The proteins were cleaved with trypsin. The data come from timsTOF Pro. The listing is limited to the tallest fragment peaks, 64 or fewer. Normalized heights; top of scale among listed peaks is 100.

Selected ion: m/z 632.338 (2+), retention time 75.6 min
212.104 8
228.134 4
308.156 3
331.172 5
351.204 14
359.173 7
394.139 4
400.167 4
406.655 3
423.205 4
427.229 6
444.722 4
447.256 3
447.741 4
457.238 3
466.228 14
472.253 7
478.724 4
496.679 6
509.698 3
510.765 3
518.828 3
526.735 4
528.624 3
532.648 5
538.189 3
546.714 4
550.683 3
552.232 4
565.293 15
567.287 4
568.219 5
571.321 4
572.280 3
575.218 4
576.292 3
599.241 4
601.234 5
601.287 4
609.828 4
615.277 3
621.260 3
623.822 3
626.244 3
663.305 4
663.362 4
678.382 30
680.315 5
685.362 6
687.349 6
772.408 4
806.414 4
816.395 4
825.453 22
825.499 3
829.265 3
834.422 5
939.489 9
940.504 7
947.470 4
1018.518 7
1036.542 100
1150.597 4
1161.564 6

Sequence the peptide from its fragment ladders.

Charge 2+ and m/z 632.338 put the neutral mass of the precursor at 1262.661 Da.

The y ladder begins at 19.018 (water plus a proton) and is read from the C-terminus:
y ion 351.204: +332.186 = an unread stretch
y ion 466.228: +115.024 = D
y ion 565.293: +99.065 = V
y ion 678.382: +113.089 = L/I
y ion 825.453: +147.071 = F
y ion 939.489: +114.036 = N
y ion 1036.542: +97.053 = P
y ion 1150.597: +114.055 = N
Whole peptide (MH+) minus the last y ion: 113.07 = L/I

From these steps alone: LNPNFLVD[gap 332.186]. L = Leu or Ile.

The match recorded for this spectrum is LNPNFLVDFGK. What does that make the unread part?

Gap 332.186 -> FGK (332.185)
Peptide mass: 1262.666 Da (calculated).

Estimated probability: 0.99
Fragment annotation: 212.104 (int(NP)); 228.134 (b2); 308.156 (b3-17); 351.204 (y3); 359.173 (int(PNF)); 466.228 (y4); 472.253 (int(PNFL)); 565.293 (y5); 567.287 (y10-17^2); 571.321 (int(PNFLV)); 623.822 (p-17^2); 678.382 (y6); 825.453 (y7); 939.489 (y8); 1018.518 (y9-18); 1036.542 (y9); 1150.597 (y10)